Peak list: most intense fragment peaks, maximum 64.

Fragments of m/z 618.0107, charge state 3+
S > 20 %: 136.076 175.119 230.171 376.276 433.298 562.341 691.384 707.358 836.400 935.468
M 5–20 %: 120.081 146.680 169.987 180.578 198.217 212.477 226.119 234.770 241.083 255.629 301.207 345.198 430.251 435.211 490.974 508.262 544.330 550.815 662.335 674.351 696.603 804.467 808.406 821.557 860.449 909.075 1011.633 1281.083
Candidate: (+229.16)-AEYNEVLLEEGK(+229.16) (very strong)
Modified residues: a TMT 6/10/11-plex tag on the N-terminus and a TMT 6/10/11-plex tag on K12
Chemical formula: C77[13C]8H136N16[15N]2O27
Monoisotopic mass: 1851.0031 Da
Explained intensity: 65%
Organism: Mus musculus
Precursor neutral mass: 1851.010 Da
Residues whose order the peaks leave open: Y3-N4
What each peak is: 836.400 is b5; 230.171 is intact tag; 433.298 is y2; 935.468 is b6; 376.276 is y1; 707.358 is b4; 136.076 is immonium Y; 562.341 is y3; 691.384 is y4; 808.406 is a5; 544.330 is y3-H2O; 804.467 is y5; 674.351 is y4-NH3; 430.251 is b2; 301.207 is b1

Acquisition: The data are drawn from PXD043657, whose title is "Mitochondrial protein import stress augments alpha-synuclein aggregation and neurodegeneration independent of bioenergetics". The sample comes from Mus musculus. Sample conditions: material: spinal cord, Triton X-100 insoluble fraction; extract: 0.5% Triton X-100 insoluble fraction. Enzyme used for proteolysis: trypsin. Spectra from Orbitrap Fusion Lumos.